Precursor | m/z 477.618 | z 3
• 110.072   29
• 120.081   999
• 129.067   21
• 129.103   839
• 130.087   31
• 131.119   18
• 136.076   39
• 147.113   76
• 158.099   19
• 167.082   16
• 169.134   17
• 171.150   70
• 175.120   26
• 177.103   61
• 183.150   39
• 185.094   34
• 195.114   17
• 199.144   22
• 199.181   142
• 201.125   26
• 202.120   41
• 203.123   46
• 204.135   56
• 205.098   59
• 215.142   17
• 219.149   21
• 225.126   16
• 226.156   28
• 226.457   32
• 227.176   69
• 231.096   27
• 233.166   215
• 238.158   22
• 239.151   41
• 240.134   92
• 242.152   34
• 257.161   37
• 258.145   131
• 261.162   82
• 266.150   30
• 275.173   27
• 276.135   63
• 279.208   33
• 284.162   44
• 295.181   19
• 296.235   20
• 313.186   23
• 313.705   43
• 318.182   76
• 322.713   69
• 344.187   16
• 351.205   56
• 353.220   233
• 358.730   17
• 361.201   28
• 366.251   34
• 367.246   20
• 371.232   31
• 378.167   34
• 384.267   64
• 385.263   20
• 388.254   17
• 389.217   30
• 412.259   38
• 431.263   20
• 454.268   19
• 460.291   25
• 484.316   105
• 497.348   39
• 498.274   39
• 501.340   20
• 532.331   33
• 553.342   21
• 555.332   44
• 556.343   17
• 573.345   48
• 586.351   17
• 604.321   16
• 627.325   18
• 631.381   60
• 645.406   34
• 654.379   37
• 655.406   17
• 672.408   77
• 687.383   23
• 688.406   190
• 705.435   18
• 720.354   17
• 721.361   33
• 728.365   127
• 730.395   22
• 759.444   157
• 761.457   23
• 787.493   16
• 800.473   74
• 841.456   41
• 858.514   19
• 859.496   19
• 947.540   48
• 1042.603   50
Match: no reliable match

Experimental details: The peptides come from proteins digested with trypsin. Spectra were acquired by HCD fragmentation.